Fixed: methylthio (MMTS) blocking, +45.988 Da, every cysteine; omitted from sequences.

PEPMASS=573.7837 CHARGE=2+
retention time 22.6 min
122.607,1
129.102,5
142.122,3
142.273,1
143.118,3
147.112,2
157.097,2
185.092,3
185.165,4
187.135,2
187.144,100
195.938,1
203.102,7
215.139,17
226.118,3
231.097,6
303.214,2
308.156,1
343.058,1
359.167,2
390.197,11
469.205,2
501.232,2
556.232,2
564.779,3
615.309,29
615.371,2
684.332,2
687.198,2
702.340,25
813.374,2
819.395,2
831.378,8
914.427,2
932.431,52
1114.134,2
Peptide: TITESPQGGEK (prob. 99%)
Modifications: none; Chemical formula: C47H79N13O20; Precursor mass error: -3.1 ppm; Explained intensity: 90%; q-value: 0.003; Measured neutral mass: 1145.553 Da
Marked peaks:
129.102	y1-H2O
147.112	y1
157.097	internal SP-CO
185.092	internal SP
187.144	a2
203.102	internal TE-CO
215.139	b2
226.118	internal PQ
231.097	internal TE
308.156	y6^2+
390.197	y4
469.205	internal PQGGE
501.232	y5-NH3
564.779	prec-H2O^2+
615.309	y6
684.332	y7-H2O
702.340	y7
813.374	y8-H2O
831.378	y8
914.427	y9-H2O
932.431	y9

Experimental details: In terms of species, the sample is from Marchantia polymorpha. Cleaved with trypsin. MS/MS on Orbitrap Exploris 480, fragmentation by HCD.